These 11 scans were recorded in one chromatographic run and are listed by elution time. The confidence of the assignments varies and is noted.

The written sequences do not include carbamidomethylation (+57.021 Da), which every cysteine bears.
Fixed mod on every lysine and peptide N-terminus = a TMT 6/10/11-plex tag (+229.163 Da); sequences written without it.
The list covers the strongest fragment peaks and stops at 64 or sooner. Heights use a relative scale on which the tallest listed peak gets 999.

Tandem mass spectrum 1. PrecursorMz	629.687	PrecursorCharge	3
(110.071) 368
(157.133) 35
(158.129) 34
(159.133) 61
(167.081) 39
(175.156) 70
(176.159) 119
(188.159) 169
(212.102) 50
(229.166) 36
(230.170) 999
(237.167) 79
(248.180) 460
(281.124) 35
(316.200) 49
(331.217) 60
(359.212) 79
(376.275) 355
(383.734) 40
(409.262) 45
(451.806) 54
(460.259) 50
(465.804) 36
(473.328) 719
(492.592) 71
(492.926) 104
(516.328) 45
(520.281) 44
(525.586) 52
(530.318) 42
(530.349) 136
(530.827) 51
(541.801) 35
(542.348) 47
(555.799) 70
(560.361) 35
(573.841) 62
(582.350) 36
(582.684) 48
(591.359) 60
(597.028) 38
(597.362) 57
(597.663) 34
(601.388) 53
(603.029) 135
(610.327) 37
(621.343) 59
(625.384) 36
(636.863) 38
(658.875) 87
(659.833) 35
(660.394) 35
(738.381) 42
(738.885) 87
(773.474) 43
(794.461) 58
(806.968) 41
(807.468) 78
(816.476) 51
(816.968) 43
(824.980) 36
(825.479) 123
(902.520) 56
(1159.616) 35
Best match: ETKLEST[Phospho]SPK
Match confidence: tentative
Competing matches: ETKLESTS[Phospho]PK (doubtful); ETKLES[Phospho]TSPK (doubtful)
Species: Homo sapiens; Neutral mass: 1886.039 Da
Peak identities (top candidate): {"376.275": "y1 +K", "473.328": "y2 +P", "237.167": "y2 2+", "560.361": "y3 +S", "359.212": "b1 +E", "460.259": "b2 +T", "409.262": "b3 2+ +K", "465.804": "b4 2+ +L", "573.841": "b6 2+ +ES", "542.348": "y3-H2O", "658.875": "b8-H3PO4 2+", "331.217": "a1", "597.028": "precursor-H3PO4 3+", "230.170": "cleaved tag", "597.362": "precursor-H3PO4 3+ 13C"}

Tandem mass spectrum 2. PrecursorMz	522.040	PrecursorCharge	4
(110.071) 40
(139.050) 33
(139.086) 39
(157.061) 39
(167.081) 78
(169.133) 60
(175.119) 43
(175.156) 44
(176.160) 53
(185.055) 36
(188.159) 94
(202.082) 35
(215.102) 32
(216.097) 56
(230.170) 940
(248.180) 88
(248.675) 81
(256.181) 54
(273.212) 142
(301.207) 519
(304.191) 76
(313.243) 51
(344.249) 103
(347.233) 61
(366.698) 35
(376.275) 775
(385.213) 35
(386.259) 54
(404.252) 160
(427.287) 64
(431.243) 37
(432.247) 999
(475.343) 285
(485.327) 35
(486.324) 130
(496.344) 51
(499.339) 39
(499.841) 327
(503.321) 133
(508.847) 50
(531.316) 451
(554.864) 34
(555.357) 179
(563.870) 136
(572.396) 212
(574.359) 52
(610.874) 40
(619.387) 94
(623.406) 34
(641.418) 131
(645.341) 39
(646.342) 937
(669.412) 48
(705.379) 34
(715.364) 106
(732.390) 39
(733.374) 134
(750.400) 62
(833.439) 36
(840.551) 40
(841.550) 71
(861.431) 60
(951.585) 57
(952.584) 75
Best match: AMVDSQQKS[Phospho]PVK
Match confidence: confident
Competing matches: none
Species: Homo sapiens; Neutral mass: 2084.131 Da
Peak identities: {"376.275": "y1 +K", "475.343": "y2 +V", "572.396": "y3 +P", "301.207": "b1 +A", "432.247": "b2 +M", "531.316": "b3 +V", "646.342": "b4 +D", "733.374": "b5 +S", "861.431": "b6 +Q", "641.418": "y4-H3PO4", "499.841": "y5-H3PO4 2+", "563.870": "y6-H3PO4 2+", "715.364": "b5-H2O", "273.212": "a1", "404.252": "a2", "503.321": "a3", "705.379": "a5", "833.439": "a6", "215.102": "int. VD", "216.097": "int. SQ", "486.324": "int. QK", "230.170": "cleaved tag"}

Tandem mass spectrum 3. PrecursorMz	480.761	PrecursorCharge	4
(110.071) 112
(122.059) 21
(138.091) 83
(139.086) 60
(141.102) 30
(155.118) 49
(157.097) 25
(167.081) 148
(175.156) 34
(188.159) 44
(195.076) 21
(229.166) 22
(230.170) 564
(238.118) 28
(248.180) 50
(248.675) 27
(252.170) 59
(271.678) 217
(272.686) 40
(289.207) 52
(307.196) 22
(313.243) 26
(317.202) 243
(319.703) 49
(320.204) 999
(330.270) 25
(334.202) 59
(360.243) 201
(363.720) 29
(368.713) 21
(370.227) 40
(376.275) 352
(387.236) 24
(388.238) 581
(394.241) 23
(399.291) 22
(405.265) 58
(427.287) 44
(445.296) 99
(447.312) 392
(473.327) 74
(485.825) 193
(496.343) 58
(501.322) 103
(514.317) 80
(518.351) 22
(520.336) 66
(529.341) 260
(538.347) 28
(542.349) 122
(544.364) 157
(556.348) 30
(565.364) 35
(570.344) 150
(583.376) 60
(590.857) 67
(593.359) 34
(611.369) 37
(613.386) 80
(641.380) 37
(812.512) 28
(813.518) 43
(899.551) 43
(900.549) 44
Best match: SALS[Phospho]PSKS[Phospho]PAK
Match confidence: confident
Competing matches: none
Neutral mass: 1919.015 Da
Peak identities: {"376.275": "y1 +K", "447.312": "y2 +A", "544.364": "y3 +P", "272.686": "y3 2+", "317.202": "b1 +S", "388.238": "b2 +A", "501.322": "b3 +L", "613.386": "y4-H3PO4", "307.196": "y4-H3PO4 2+", "485.825": "y5-H3PO4 2+", "529.341": "y6-H3PO4 2+", "370.227": "b2-H2O", "570.344": "b4-H3PO4", "556.348": "b7-H3PO4 2+", "289.207": "a1", "360.243": "a2", "473.327": "a3", "427.287": "int. SK-H2O", "445.296": "int. SK", "542.349": "int. PSK", "230.170": "cleaved tag"}

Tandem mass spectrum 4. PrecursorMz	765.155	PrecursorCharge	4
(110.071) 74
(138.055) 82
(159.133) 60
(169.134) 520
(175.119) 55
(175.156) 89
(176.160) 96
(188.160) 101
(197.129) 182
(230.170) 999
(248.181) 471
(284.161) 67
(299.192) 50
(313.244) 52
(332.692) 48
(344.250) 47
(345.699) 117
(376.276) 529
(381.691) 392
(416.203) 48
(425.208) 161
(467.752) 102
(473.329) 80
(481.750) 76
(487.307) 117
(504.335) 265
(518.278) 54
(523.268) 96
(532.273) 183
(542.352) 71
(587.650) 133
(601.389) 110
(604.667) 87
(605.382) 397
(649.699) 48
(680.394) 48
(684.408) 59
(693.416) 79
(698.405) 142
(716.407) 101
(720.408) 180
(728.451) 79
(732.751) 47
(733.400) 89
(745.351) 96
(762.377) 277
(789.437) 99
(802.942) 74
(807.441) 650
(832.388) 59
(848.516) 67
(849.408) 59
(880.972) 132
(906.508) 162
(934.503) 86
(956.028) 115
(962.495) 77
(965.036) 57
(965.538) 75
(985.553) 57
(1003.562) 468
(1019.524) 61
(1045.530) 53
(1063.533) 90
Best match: RTCDSITPSKSS[Phospho]PVPVSDTQK
Match confidence: leaning
Competing matches: RTCDSITPSKS[Phospho]SPVPVSDTQK (doubtful)
Species: Homo sapiens; Neutral mass: 3056.591 Da
Peak identities (top candidate): {"376.276": "y1 +K", "504.335": "y2 +Q", "605.382": "y3 +T", "720.408": "y4 +D", "807.441": "y5 +S", "906.508": "y6 +V", "1003.562": "y7 +P", "762.377": "b4", "381.691": "b4 2+", "849.408": "b5 +S", "425.208": "b5 2+", "962.495": "b6 +I", "481.750": "b6 2+", "1063.533": "b7 +T", "532.273": "b7 2+", "802.942": "b10 2+ +PSK", "487.307": "y2-NH3", "789.437": "y5-H2O", "985.553": "y7-H2O", "745.351": "b4-NH3", "832.388": "b5-NH3", "416.203": "b5-H2O 2+", "1045.530": "b7-H2O", "523.268": "b7-H2O 2+", "880.972": "b12-H3PO4 2+", "934.503": "a6", "169.134": "int. PV-CO", "197.129": "int. PV", "284.161": "int. PVS", "542.352": "int. PSK", "230.170": "cleaved tag"}

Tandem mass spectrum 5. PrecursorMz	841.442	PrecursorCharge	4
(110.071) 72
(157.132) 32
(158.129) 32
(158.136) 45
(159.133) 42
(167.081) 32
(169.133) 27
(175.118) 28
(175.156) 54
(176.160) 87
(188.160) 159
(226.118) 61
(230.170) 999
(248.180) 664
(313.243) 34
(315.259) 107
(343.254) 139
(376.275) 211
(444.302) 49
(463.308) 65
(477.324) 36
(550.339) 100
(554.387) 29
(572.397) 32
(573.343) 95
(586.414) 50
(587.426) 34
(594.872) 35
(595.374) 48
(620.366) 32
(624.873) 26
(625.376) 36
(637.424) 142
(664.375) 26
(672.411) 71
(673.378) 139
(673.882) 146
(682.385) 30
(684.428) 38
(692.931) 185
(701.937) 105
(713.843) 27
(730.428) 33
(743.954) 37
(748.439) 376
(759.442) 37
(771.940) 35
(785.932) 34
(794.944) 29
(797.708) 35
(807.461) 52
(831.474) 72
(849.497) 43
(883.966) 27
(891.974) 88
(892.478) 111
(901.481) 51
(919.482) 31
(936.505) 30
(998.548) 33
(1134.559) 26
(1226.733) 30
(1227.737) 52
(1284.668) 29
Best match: ITEVSCKS[Phospho]PQPDPVKT[Phospho]PTSSK
Match confidence: confident
Competing matches: none
Species: Homo sapiens; Neutral mass: 3361.739 Da
Peak identities: {"376.275": "y1 +K", "463.308": "y2 +S", "550.339": "y3 +S", "748.439": "y5 +PT", "343.254": "b1 +I", "444.302": "b2 +T", "573.343": "b3 +E", "672.411": "b4 +V", "759.442": "b5 +S", "919.482": "b6 +C", "730.428": "y5-H2O", "831.474": "y6-H3PO4", "594.872": "y7-H3PO4 2+", "692.931": "y9-H3PO4 2+", "673.378": "b8-H3PO4 2+", "785.932": "b10-H3PO4 2+", "891.974": "b12-H3PO4 2+", "315.259": "a1", "554.387": "int. PVK", "230.170": "cleaved tag", "595.374": "y7-H3PO4 2+ 13C", "673.882": "b8-H3PO4 2+ 13C", "892.478": "b12-H3PO4 2+ 13C"}

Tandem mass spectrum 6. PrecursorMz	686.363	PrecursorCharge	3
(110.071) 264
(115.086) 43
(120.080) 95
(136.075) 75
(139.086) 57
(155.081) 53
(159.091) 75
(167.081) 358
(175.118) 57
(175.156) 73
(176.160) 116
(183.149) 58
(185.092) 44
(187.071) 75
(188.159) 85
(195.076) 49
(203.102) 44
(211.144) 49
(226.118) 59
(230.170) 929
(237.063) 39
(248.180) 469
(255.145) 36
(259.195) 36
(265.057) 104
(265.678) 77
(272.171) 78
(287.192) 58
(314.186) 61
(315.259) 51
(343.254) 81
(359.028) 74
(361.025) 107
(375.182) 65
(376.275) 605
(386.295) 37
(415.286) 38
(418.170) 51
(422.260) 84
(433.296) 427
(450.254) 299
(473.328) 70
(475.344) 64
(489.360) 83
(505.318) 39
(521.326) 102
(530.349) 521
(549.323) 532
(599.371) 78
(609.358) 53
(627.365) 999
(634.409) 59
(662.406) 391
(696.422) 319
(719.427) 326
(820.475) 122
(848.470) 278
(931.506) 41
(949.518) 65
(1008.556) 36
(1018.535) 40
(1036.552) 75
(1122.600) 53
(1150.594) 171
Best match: GYVLGETSNLPS[Phospho]PGK
Match confidence: confident
Competing matches: none
Species: Homo sapiens; Neutral mass: 2056.067 Da
Peak identities: {"376.275": "y1 +K", "433.296": "y2 +G", "530.349": "y3 +P", "265.678": "y3 2+", "287.192": "b1 +G", "450.254": "b2 +Y", "549.323": "b3 +V", "662.406": "b4 +L", "719.427": "b5 +G", "848.470": "b6 +E", "949.518": "b7 +T", "1036.552": "b8 +S", "1150.594": "b9 +N", "415.286": "y2-H2O", "599.371": "y4-H3PO4", "696.422": "y5-H3PO4", "931.506": "b7-H2O", "1018.535": "b8-H2O", "259.195": "a1", "422.260": "a2", "521.326": "a3", "634.409": "a4", "820.475": "a6", "1008.556": "a8", "1122.600": "a9", "155.081": "int. PG", "183.149": "int. LP-CO", "187.071": "int. GE", "211.144": "int. LP", "237.063": "int. PS[Phospho]-CO", "265.057": "int. PS[Phospho]", "136.075": "immonium Y", "230.170": "cleaved tag"}

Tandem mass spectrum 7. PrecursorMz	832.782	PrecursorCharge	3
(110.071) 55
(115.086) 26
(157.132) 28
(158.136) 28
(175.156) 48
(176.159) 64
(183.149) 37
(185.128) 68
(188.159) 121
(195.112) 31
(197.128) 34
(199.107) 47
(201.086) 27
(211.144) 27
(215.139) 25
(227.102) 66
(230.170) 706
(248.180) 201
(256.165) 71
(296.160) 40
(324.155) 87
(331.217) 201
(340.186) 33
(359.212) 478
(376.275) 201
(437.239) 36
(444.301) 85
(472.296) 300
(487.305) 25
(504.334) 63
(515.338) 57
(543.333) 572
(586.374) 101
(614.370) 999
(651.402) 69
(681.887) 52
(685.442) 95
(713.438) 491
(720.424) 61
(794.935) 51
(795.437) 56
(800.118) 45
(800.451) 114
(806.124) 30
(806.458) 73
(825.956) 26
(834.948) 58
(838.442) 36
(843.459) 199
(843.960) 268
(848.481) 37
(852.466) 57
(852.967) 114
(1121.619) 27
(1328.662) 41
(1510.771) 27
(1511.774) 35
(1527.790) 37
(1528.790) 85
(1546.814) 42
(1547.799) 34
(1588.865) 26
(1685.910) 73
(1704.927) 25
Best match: ELAAVPPELTGSRQS[Phospho]FQK
Match confidence: leaning
Competing matches: ELAAVPPELTGS[Phospho]RQSFQK (doubtful); ELAAVPPELT[Phospho]GSRQSFQK (doubtful)
Neutral mass: 2495.324 Da
Peak identities (top candidate): {"376.275": "y1 +K", "504.334": "y2 +Q", "651.402": "y3 +F", "359.212": "b1 +E", "472.296": "b2 +L", "543.333": "b3 +A", "614.370": "b4 +A", "713.438": "b5 +V", "487.305": "y2-NH3", "720.424": "y4-H3PO4", "848.481": "y5-H3PO4", "681.887": "y10-H3PO4 2+", "1588.865": "y12-H3PO4", "794.935": "y12-H3PO4 2+", "1685.910": "y13-H3PO4", "843.459": "y13-H3PO4 2+", "331.217": "a1", "444.301": "a2", "515.338": "a3", "586.374": "a4", "685.442": "a5", "800.118": "precursor-H3PO4 3+", "157.132": "int. LA-CO", "185.128": "int. LA", "195.112": "int. PP", "197.128": "int. VP", "199.107": "int. PE-CO", "215.139": "int. LT", "227.102": "int. PE", "256.165": "int. LAA", "324.155": "int. PPE", "340.186": "int. PEL", "437.239": "int. PPEL", "230.170": "cleaved tag", "795.437": "y12-H3PO4 2+ 13C", "800.451": "precursor-H3PO4 3+ 13C", "843.960": "y13-H3PO4 2+ 13C"}

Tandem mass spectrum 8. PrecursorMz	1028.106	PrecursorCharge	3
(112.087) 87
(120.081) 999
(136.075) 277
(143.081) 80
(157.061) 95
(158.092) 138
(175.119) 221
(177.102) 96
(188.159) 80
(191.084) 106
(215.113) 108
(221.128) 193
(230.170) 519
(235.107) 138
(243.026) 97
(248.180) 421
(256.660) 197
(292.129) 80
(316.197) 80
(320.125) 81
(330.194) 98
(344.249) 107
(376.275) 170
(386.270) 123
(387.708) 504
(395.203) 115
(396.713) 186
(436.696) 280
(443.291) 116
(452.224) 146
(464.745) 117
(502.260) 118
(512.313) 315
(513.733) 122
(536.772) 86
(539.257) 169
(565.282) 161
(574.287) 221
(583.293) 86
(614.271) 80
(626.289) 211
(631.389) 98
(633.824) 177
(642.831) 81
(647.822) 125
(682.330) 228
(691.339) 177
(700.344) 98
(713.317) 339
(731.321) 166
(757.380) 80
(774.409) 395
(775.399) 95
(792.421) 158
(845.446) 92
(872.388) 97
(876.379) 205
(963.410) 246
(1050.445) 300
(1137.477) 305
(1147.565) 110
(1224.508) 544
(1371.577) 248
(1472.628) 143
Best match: RGS[Phospho]FDATGSGFSMTFSSSSYSSSGYGR
Match confidence: confident
Competing matches: none
Species: Homo sapiens; Neutral mass: 3081.296 Da
Peak identities: {"175.119": "y1 +R", "395.203": "y3 +YG", "452.224": "y4 +G", "539.257": "y5 +S", "626.289": "y6 +S", "713.317": "y7 +S", "876.379": "y8 +Y", "963.410": "y9 +S", "1050.445": "y10 +S", "1137.477": "y11 +S", "1224.508": "y12 +S", "1371.577": "y13 +F", "1472.628": "y14 +T", "386.270": "b1 +R", "443.291": "b2 +G", "872.388": "b5 +S[Phospho]FD", "436.696": "b5 2+", "158.092": "y1-NH3", "215.113": "y2-NH3", "512.313": "b3-H3PO4", "256.660": "b3-H3PO4 2+", "330.194": "b4-H3PO4 2+", "774.409": "b5-H3PO4", "387.708": "b5-H3PO4 2+", "845.446": "b6-H3PO4", "513.733": "b7-H2O 2+", "502.260": "b8-H3PO4 2+", "1147.565": "b10-H3PO4", "574.287": "b10-H3PO4 2+", "614.271": "b10-H2O 2+", "647.822": "b11-H3PO4 2+", "691.339": "b12-H3PO4 2+", "731.321": "b12-H2O 2+", "235.107": "int. FS", "292.129": "int. SGF", "320.125": "int. SMT", "112.087": "immonium R-NH3", "120.081": "immonium F", "136.075": "immonium Y", "230.170": "cleaved tag"}

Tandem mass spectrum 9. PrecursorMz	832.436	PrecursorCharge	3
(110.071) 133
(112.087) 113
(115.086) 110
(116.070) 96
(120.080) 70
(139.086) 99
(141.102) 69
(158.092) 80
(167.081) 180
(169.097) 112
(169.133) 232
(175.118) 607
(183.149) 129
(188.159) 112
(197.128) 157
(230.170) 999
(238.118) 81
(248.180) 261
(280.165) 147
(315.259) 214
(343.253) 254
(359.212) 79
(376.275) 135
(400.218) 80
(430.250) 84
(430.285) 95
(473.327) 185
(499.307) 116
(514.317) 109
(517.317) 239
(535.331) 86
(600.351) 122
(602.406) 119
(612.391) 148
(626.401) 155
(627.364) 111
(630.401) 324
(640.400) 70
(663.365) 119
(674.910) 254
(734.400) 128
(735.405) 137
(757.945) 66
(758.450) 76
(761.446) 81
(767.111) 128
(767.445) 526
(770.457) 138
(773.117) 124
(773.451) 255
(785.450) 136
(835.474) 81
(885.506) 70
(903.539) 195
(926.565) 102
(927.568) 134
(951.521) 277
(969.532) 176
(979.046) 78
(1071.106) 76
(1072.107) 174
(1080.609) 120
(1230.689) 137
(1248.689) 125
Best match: ISSLPVSRPIS[Phospho]PS[Phospho]PSAILER
Match confidence: leaning
Competing matches: none
Neutral mass: 2494.286 Da
Peak identities: {"175.118": "y1 +R", "785.450": "y7", "343.253": "b1 +I", "430.285": "b2 +S", "517.317": "b3 +S", "630.401": "b4 +L", "535.331": "b8 2+", "640.400": "b10 2+ +PI", "158.092": "y1-NH3", "400.218": "y3-NH3", "767.445": "y7-H2O", "951.521": "y9-H3PO4", "499.307": "b3-H2O", "612.391": "b4-H2O", "674.910": "b11-H3PO4 2+", "315.259": "a1", "602.406": "a4", "112.087": "immonium R-NH3", "230.170": "cleaved tag"}

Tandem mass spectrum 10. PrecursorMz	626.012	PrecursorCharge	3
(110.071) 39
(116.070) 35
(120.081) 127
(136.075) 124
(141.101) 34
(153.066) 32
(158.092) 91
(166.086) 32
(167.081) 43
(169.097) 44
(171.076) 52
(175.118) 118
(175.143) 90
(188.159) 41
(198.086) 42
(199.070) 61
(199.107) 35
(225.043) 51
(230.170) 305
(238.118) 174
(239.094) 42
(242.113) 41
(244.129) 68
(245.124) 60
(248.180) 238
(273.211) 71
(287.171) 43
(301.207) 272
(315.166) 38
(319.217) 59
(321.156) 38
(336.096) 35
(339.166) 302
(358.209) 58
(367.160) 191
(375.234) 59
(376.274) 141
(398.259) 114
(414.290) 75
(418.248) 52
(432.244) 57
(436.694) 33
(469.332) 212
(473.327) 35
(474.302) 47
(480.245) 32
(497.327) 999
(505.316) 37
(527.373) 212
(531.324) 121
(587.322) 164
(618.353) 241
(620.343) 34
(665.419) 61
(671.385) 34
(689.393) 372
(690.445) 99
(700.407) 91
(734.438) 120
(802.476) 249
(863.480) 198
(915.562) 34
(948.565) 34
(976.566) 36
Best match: APVPAS[Phospho]ELLASGVLSR
Match confidence: confident
Competing matches: none
Species: Homo sapiens; Neutral mass: 1875.014 Da
Peak identities: {"175.118": "y1 +R", "375.234": "y3 +LS", "474.302": "y4 +V", "531.324": "y5 +G", "618.353": "y6 +S", "689.393": "y7 +A", "802.476": "y8 +L", "915.562": "y9 +L", "301.207": "b1 +A", "398.259": "b2 +P", "497.327": "b3 +V", "665.419": "b5 +PA", "158.092": "y1-NH3", "245.124": "y2-NH3", "358.209": "y3-NH3", "671.385": "y7-H2O", "734.438": "b6-H3PO4", "863.480": "b7-H3PO4", "976.566": "b8-H3PO4", "273.211": "a1", "469.332": "a3", "141.101": "int. PA-CO", "169.097": "int. PA", "244.129": "int. SGV", "315.166": "int. ASGV", "336.096": "int. PAS[Phospho]", "230.170": "cleaved tag"}

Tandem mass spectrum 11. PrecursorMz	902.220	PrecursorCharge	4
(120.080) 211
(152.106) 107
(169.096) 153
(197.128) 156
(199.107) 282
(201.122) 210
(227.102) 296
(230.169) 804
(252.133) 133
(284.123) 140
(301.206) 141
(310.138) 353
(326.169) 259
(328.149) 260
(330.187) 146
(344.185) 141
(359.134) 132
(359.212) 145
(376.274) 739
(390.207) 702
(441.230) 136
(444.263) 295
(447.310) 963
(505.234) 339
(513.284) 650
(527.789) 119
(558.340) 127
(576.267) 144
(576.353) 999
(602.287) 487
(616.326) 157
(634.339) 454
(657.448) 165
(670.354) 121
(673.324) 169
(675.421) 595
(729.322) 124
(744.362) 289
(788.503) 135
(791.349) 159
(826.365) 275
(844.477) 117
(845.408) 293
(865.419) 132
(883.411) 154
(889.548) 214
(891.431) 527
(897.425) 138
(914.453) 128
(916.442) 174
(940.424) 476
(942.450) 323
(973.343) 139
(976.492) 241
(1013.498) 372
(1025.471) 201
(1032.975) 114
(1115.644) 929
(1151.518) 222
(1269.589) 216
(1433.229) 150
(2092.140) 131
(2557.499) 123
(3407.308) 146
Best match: VDS[Phospho]PGRTEPCTAALDLGVQLTPETLVEAK
Match confidence: fairly confident
Competing matches: none
Species: Homo sapiens; Neutral mass: 3604.851 Da
Peak identities: {"376.274": "y1 +K", "447.310": "y2 +A", "576.353": "y3 +E", "675.421": "y4 +V", "788.503": "y5 +L", "889.548": "y6 +T", "1115.644": "y8 +PE", "444.263": "b2 +VD", "1151.518": "b8", "576.267": "b8 2+", "826.365": "b13 2+", "940.424": "b15 2+ +LD", "1025.471": "b17 2+ +LG", "558.340": "y3-H2O", "513.284": "b3-H3PO4", "891.431": "b15-H3PO4 2+", "976.492": "b17-H3PO4 2+", "199.107": "int. TP", "227.102": "int. EP", "310.138": "int. TEP-H2O", "328.149": "int. TEP", "359.134": "int. PCT", "441.230": "int. LTPE", "230.169": "cleaved tag"}

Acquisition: Sampled organism(s): Homo sapiens. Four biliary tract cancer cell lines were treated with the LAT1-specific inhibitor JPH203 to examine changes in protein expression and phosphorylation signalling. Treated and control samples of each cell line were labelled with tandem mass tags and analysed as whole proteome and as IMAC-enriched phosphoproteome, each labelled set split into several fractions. Conditions of this sample: strain: KKU-213; material: biliary tract cancer cells; extract: IMAC phosphopeptide enrichment. The digest was prepared with trypsin. Measurements were performed with Q Exactive as the instrument.